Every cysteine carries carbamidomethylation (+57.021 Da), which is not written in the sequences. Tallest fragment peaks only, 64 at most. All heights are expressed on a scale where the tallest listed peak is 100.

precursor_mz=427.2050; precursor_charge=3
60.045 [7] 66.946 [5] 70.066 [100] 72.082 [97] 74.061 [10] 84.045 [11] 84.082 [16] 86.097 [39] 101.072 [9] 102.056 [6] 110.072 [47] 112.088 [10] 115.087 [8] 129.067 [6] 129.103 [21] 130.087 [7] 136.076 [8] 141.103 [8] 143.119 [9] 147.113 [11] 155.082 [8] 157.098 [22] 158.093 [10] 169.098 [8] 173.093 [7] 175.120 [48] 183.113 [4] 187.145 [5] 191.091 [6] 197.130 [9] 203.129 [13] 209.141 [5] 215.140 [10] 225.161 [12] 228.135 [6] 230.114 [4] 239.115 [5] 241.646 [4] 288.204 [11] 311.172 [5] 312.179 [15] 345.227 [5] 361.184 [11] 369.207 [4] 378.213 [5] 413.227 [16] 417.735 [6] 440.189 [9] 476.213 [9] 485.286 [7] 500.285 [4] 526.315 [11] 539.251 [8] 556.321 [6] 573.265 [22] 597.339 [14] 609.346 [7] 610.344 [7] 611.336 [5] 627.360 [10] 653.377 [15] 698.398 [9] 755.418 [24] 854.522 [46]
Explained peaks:
mz,ion
175.120,y1 +R
361.184,y3 +AD
476.213,y4 +D
573.265,y5 +P
440.189,b4
158.093,y1-17
60.045,a1
141.103,int. PA-28
169.098,int. PA
197.130,int. VP
70.066,imm P
72.082,imm V
84.045,imm Q-17
101.072,imm Q
110.072,imm H
112.088,imm R-17
Top hit: SSQHVPAPDADR
Certainty: 0.99
Alternative assignments: none found
Molecular formula: C52H82N18O20
Matched intensity: 46%
Backbone bonds with an ion: 5 of 11
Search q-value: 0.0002
Protein match: DUF2252 domain-containing protein (SRIMR7_30725, A0ABY3Z9F6)
Residues whose order the peaks leave open: S1-H4, V5-A7, A10-D11

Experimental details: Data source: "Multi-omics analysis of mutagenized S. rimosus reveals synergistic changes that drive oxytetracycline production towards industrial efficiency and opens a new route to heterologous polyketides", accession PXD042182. Sampled organism(s): Streptomyces rimosus subsp. rimosus. Conditions of this sample: material: cells. Proteins were digested with trypsin. The spectra were recorded on Q Exactive HF. Peaks come from MaxQuant's processed lists, in which most multiply charged fragments are given as 1+.